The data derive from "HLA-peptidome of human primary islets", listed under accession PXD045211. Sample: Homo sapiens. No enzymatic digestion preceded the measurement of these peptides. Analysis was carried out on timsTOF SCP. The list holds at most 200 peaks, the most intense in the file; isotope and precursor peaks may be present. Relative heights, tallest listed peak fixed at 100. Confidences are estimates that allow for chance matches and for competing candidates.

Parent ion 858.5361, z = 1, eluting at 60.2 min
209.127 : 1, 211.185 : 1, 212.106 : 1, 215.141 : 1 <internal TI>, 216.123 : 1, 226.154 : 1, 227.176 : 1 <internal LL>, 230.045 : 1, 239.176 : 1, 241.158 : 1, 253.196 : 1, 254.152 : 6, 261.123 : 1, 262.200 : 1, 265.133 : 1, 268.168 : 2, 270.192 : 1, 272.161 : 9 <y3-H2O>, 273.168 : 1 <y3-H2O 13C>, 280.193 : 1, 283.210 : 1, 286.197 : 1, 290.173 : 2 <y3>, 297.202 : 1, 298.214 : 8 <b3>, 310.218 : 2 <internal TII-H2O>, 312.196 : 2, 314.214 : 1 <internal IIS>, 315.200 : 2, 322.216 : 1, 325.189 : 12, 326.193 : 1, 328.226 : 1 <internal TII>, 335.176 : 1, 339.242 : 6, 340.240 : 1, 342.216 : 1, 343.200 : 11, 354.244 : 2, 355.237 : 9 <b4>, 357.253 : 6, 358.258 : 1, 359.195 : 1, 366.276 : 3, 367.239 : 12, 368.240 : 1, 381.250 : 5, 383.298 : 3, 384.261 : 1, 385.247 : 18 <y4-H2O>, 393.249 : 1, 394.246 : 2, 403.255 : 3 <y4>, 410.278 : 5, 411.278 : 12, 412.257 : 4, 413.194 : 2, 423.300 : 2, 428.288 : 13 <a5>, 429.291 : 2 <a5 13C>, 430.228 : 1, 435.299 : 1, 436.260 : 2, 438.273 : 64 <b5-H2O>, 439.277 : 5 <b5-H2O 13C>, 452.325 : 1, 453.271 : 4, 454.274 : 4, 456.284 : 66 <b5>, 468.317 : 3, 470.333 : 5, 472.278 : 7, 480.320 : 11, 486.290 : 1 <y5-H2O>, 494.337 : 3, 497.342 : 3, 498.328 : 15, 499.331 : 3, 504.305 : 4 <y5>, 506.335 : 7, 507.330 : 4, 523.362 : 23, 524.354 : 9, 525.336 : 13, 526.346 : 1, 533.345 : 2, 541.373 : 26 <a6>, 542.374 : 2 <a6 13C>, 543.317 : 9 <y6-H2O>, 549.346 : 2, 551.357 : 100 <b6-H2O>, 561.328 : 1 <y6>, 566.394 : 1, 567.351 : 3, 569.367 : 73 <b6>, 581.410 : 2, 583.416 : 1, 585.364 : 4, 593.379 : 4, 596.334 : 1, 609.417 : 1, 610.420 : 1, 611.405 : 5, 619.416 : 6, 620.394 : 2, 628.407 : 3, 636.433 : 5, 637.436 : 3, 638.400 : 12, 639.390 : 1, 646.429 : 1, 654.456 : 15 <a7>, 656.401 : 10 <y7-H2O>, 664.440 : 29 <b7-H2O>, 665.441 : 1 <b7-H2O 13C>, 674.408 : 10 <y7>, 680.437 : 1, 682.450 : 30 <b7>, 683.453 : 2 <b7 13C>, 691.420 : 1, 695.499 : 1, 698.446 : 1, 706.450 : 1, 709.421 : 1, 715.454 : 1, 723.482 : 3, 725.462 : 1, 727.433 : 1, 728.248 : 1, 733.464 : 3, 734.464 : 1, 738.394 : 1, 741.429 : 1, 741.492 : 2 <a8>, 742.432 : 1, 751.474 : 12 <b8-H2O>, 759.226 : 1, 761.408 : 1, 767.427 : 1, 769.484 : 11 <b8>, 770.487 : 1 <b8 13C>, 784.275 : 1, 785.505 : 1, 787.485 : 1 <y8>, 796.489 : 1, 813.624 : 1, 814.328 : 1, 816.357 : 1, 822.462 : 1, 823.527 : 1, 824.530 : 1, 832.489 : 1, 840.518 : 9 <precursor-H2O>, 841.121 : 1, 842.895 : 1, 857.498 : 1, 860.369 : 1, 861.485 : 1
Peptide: ALLGTIISA
ID confidence: very strong, 99%
Molecular formula: C39H71N9O12; Calculated mass: 857.5222 Da; Mass error: +7.7 ppm; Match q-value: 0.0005; From protein: E3 ubiquitin-protein ligase AMFR (AMFR, Q9UKV5); Location: 24-32; Taxon: Homo sapiens; Order not shown by the fragments: none